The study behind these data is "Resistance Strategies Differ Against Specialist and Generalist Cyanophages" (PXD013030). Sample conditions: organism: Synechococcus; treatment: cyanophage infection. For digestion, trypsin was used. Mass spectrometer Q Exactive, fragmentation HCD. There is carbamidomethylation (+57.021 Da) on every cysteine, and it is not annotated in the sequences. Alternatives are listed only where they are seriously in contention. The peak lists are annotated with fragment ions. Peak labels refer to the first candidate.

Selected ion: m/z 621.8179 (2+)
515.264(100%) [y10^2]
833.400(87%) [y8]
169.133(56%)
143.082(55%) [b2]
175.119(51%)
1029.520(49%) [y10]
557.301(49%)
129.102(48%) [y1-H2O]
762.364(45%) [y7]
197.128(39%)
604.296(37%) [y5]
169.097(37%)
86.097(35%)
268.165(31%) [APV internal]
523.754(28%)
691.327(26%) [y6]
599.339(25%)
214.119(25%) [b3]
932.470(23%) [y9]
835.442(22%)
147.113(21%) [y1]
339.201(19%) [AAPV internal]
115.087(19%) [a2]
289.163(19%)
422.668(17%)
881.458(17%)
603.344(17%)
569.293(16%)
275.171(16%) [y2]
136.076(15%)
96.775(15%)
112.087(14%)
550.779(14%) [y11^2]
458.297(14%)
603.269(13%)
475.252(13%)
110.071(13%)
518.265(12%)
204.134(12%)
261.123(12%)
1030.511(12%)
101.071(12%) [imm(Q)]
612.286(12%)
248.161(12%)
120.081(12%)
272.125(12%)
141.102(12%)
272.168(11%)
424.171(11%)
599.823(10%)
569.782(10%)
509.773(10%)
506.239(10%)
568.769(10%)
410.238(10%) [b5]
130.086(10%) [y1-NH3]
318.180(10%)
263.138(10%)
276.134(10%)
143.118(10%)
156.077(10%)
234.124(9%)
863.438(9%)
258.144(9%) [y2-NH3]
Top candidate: AAAPVAASAEEQK (prob. 99%)
Modifications: none
Molecular formula: C52H87N15O20
Matched intensity: 46%
Bonds covered: 9 of 12
Neutral mass: 1241.621 Da
Termini: one end was not made by the enzyme